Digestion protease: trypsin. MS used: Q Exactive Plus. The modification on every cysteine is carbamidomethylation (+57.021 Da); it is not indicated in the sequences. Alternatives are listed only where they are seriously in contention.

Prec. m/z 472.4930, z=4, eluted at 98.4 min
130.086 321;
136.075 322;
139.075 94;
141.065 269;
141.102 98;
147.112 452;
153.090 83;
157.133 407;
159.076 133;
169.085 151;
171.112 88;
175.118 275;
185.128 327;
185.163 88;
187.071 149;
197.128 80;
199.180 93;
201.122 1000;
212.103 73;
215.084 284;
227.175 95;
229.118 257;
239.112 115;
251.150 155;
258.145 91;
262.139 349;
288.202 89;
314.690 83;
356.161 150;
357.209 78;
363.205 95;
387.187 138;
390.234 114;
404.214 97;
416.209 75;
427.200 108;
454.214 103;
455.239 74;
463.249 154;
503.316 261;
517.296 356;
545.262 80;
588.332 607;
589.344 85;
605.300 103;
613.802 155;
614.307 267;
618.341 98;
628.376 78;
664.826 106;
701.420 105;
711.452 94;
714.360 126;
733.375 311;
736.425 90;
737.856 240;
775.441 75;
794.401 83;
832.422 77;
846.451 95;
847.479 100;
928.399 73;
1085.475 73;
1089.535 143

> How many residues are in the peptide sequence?
The peptide has 16 residues.

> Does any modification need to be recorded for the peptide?
No modifications to list.

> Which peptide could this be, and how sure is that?
IADLFTHNEIDDLKDK
How sure: 99%

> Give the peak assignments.
y1 (147.112), a2 (157.133), y2 (262.139), b2 (185.128), y1-NH3 (130.086), y6 (733.375), y4 (503.316), y12++ (737.856), y10++ (613.802), y9 (1089.535), y3 (390.234), y5 (618.341), y7 (846.451), y13++ (794.401), int DLK (357.209)